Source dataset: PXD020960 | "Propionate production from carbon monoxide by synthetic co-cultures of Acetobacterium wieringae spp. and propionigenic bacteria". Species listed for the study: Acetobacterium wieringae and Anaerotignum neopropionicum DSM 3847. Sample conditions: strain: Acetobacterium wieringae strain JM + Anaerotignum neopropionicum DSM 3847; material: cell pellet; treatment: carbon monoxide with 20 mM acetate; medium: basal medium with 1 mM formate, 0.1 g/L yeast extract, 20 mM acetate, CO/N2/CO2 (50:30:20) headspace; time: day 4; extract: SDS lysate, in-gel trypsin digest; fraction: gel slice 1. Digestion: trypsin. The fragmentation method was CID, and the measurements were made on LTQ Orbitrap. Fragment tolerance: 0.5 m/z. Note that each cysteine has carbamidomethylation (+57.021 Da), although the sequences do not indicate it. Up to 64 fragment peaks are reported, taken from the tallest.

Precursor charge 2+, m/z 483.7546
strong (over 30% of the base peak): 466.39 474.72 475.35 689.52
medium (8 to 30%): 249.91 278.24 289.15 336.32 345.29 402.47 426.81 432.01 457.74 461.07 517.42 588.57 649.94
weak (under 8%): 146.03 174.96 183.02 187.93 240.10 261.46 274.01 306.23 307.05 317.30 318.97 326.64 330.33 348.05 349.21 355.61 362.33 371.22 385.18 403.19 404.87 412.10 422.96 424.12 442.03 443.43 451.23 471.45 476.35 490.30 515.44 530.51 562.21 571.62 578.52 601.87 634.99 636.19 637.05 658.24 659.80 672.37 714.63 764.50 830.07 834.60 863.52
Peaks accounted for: 402.47 (y3 +KVR); 517.42 (y4 +D); 588.57 (y5 +A); 689.52 (y6 +T); 345.29 (y6^2+); 426.81 (y7^2+ +Y); 278.24 (b2 +NY); 336.32 (y6-H2O^2+); 834.60 (y7-H2O); 362.33 (b3-NH3); 764.50 (a7); 474.72 (precursor-H2O^2+)
First choice: NYTADKVR [0.99]
Formula: C41H67N13O14
Error: +1.7 ppm
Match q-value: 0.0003
Protein: Elongation factor G (fusA_1, A0A136WF04)
Location: 3-10
Organism: Anaerotignum neopropionicum
Measured neutral mass: 965.495 Da
Stretches of unproven order: K6-R8